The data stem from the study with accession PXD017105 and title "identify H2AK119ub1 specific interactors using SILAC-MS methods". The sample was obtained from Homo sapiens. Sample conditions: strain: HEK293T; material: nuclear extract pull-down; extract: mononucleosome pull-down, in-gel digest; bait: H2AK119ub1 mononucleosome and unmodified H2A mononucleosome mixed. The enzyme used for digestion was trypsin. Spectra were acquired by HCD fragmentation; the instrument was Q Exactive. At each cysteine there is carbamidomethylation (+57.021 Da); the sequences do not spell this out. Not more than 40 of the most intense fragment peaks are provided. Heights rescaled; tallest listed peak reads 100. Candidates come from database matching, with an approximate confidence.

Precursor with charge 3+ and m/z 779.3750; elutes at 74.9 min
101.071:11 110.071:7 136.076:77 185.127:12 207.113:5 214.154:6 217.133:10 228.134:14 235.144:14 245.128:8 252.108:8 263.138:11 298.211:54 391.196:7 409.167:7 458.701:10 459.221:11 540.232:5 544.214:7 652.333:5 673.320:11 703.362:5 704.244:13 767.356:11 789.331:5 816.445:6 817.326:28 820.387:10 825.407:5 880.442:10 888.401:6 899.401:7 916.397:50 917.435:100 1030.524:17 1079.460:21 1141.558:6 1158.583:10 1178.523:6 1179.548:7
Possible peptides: {"HNYECLVYVQLPFMEDLR[Label:13C(6)15N(4)]": "99%"}
Modified residues: a heavy SILAC label on R18; Monoisotopic mass: 2335.1005 Da; Share of listed intensity explained: 89%; Cleavages seen: 13 of 17; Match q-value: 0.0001; Protein: X-ray repair cross-complementing protein 5 (XRCC5, P13010); Precursor neutral mass: 2335.103 Da
Peak annotations: 185.13 = y1 | 298.21 = y2 | 673.32 = y5 | 820.39 = y6 | 917.44 = y7 | 459.22 = y7 2+ | 1030.52 = y8 | 1158.58 = y9 | 252.11 = b2 | 544.21 = b4 | 704.24 = b5 | 817.33 = b6 | 409.17 = b6 2+ | 916.40 = b7 | 458.70 = b7 2+ | 1079.46 = b8 | 540.23 = b8 2+ | 1178.52 = b9 | 1141.56 = y9-NH3 | 789.33 = a6 | 888.40 = a7 | 217.13 = PF-CO internal | 228.13 = VQ internal | 235.14 = VY-CO internal | 245.13 = PF internal | 263.14 = VY internal | 391.20 = YVQ internal | 101.07 = Q immonium | 110.07 = H immonium | 136.08 = Y immonium